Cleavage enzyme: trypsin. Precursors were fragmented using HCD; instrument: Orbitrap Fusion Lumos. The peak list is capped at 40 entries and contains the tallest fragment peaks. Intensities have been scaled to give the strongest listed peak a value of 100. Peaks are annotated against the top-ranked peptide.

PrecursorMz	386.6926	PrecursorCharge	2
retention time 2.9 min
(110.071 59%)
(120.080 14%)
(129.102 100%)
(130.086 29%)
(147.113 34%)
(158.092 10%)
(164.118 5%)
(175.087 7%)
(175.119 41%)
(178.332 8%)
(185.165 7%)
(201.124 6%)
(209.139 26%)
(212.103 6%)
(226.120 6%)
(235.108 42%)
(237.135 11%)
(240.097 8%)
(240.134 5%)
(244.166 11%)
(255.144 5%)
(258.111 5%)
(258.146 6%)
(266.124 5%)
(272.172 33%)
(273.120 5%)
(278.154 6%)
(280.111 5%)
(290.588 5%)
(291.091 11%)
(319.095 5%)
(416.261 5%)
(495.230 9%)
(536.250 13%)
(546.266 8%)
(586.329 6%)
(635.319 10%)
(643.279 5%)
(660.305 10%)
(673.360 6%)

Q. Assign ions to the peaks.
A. y1 +K = 147.11; y2 +M = 278.15; y5 +GSN = 536.25; y6 +V = 635.32; b2 +HV = 237.14; b5 +GSN = 495.23; y1-H2O = 129.10; y1-NH3 = 130.09; a2 = 209.14; imm. H = 110.07

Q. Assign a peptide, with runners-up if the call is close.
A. HVGSNMK, probability 0.95

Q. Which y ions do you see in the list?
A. y1, y2, y5 and y6.